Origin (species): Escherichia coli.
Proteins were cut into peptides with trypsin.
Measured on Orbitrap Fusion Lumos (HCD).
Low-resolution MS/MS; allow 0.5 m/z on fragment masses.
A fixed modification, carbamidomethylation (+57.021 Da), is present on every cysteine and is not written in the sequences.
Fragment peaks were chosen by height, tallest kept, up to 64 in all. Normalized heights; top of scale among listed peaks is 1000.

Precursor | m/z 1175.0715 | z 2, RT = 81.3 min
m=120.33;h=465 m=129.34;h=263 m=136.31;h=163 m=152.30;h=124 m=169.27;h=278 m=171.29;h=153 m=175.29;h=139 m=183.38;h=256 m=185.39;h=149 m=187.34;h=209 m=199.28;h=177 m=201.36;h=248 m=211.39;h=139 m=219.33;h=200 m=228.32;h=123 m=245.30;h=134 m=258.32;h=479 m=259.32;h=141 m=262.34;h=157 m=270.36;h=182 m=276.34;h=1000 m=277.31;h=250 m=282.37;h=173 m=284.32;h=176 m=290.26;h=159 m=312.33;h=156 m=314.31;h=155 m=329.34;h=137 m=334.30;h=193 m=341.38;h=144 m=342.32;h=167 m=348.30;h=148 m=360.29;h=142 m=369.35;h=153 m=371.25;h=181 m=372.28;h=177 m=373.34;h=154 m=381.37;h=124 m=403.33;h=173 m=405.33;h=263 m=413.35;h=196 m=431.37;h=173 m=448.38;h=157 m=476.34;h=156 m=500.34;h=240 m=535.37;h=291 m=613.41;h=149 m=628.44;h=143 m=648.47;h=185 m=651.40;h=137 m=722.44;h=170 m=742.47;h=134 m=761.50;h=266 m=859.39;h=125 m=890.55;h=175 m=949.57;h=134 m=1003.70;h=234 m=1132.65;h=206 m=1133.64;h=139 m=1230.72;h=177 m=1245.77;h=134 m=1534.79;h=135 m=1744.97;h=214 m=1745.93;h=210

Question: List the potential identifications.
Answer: AGEFAEPICELELELLSGDTR, 99%

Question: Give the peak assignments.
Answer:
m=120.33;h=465[imm F] m=129.34;h=263[b2] m=136.31;h=163[?] m=152.30;h=124[?] m=169.27;h=278[?] m=171.29;h=153[?] m=175.29;h=139[y1] m=183.38;h=256[?] m=185.39;h=149[?] m=187.34;h=209[?] m=199.28;h=177[?] m=201.36;h=248[?] m=211.39;h=139[?] m=219.33;h=200[?] m=228.32;h=123[?] m=245.30;h=134[?] m=258.32;h=479[b3] m=259.32;h=141[?] m=262.34;h=157[?] m=270.36;h=182[?] m=276.34;h=1000[y2] m=277.31;h=250[?] m=282.37;h=173[?] m=284.32;h=176[?] m=290.26;h=159[?] m=312.33;h=156[?] m=314.31;h=155[?] m=329.34;h=137[?] m=334.30;h=193[?] m=341.38;h=144[?] m=342.32;h=167[?] m=348.30;h=148[?] m=360.29;h=142[?] m=369.35;h=153[?] m=371.25;h=181[?] m=372.28;h=177[?] m=373.34;h=154[?] m=381.37;h=124[?] m=403.33;h=173[?] m=405.33;h=263[b4] m=413.35;h=196[?] m=431.37;h=173[y4-NH3] m=448.38;h=157[y4] m=476.34;h=156[b5] m=500.34;h=240[?] m=535.37;h=291[y5] m=613.41;h=149[?] m=628.44;h=143[?] m=648.47;h=185[y6] m=651.40;h=137[?] m=722.44;h=170[?] m=742.47;h=134[?] m=761.50;h=266[y7] m=859.39;h=125[?] m=890.55;h=175[y8] m=949.57;h=134[?] m=1003.70;h=234[y9] m=1132.65;h=206[y10] m=1133.64;h=139[y10 M+1] m=1230.72;h=177[?] m=1245.77;h=134[y11] m=1534.79;h=135[y13] m=1744.97;h=214[y15] m=1745.93;h=210[y15 M+1]

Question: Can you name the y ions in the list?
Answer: y1, y2, y4, y5, y6, y7, y8, y9, y10, y11, y13 and y15.